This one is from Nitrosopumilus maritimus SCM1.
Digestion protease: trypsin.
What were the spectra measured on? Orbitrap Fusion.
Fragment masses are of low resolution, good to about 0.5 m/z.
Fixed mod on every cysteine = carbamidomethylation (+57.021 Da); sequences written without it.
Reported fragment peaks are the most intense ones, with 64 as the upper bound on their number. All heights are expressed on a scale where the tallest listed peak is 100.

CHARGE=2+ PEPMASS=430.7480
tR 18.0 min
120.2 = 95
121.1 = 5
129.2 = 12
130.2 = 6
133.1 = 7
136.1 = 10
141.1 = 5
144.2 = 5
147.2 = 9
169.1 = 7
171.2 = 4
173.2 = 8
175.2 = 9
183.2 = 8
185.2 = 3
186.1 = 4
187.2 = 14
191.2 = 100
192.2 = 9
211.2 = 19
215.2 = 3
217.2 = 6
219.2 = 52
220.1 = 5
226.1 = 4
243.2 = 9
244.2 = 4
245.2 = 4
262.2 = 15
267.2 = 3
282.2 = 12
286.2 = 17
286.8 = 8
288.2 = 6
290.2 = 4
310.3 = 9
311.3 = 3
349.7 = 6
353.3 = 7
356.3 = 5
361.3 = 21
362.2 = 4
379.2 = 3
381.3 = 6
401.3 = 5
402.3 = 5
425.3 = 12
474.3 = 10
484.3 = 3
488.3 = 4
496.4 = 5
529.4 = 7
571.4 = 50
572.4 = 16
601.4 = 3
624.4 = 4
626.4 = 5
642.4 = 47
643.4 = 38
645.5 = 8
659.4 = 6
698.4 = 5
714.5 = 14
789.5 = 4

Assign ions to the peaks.
147.2 y1 +K
361.3 y3 +VD
474.3 y4 +L
571.4 y5 +P
286.2 y5++
642.4 y6 +A
789.5 y7 +F
219.2 b2 +AF
290.2 b3 +A
714.5 b7
129.2 y1-H2O
624.4 y6-H2O
191.2 a2
262.2 y2 or a3
120.2 Imm-F
362.2 y3 M+1
572.4 y5 M+1

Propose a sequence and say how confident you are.
* AFAPLVDK (prob. 99%)

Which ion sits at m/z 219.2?
The peak at m/z 219.2 is b2: the first 2 residues (AF), charge 1+.

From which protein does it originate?
Putative [LysW]-aminoadipate semialdehyde/glutamate semialdehyde transaminase (lysJ, A9A1K8), residues 146 to 153.